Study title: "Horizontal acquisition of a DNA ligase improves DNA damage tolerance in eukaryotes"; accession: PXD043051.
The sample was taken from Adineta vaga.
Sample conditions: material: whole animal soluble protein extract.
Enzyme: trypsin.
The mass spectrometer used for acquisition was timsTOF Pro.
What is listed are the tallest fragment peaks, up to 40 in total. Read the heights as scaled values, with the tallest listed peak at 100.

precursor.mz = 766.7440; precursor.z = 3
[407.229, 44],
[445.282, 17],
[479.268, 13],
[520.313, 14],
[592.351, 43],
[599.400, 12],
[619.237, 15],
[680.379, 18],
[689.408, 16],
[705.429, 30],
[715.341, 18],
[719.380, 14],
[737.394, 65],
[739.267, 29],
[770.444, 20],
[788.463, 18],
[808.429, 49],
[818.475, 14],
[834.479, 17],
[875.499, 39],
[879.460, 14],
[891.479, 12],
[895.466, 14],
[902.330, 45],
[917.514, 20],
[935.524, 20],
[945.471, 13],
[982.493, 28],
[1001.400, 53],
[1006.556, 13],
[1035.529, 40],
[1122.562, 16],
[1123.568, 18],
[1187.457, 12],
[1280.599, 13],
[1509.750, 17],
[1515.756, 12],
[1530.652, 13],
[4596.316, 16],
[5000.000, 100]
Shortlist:
1. IALFFIETLQSC[Carbamidomethyl]GGQIIYPK (almost certain, 99%)
PTMs: carbamidomethylation on C12
Elemental formula: C108H168N24O29S
Theoretical neutral mass: 2297.2130 Da
Mass error: -1.2 ppm
Matched intensity: 35%
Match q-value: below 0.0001
Observed mass: 2297.210 Da
What each peak is:
407.229 → y3
520.313 → y4
818.475 → y7
875.499 → y8
1035.529 → y9
1122.562 → y10
445.282 → b4
592.351 → b5
705.429 → b6
834.479 → b7
935.524 → b8
917.514 → b8-H2O
479.268 → int. ALFF
1123.568 → y10 M+1